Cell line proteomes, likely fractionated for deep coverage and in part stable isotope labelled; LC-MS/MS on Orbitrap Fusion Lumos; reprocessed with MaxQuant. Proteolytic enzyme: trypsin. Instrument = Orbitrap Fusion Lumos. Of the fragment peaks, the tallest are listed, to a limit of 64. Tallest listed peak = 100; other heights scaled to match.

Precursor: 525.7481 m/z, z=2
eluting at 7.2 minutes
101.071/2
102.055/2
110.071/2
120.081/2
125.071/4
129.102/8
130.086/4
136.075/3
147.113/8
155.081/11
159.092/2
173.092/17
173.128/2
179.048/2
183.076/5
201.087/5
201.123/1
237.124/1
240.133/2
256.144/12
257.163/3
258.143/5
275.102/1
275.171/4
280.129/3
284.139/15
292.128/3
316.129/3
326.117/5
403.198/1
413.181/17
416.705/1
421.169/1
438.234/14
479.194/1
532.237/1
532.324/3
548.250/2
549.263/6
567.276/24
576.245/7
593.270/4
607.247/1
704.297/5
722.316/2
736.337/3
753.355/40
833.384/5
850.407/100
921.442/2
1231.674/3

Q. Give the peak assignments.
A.
y1: 147.113
y2: 275.171
y3: 438.234
y4: 567.276
y4(2+): 284.139
y5: 753.355
y6: 850.407
y7: 921.442
b2: 201.087
y1-18: 129.102
y1-17: 130.086
y2-17: 258.143
y4-18: 549.263
y6-17: 833.384
y6-18(2+): 416.705
b2-18: 183.076
b3-18: 280.129
a1: 102.055
a2: 173.092
internal YQ: 292.128
internal WE: 316.129
internal PWE: 413.181
internal EYQ: 421.169
internal WEY: 479.194
internal PWEY: 576.245
internal WEYQ: 607.247
immonium Q: 101.071
immonium Y: 136.075
immonium W: 159.092

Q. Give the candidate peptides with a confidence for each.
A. EAPWEYQK
Match probability: 99%

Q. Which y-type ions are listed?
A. y1, y2, y3, y4, y5, y6 and y7.

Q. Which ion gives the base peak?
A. m/z 850.407 = y6; the last 6 residues (PWEYQK), charge 1+.

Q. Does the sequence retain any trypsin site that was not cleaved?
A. Zero.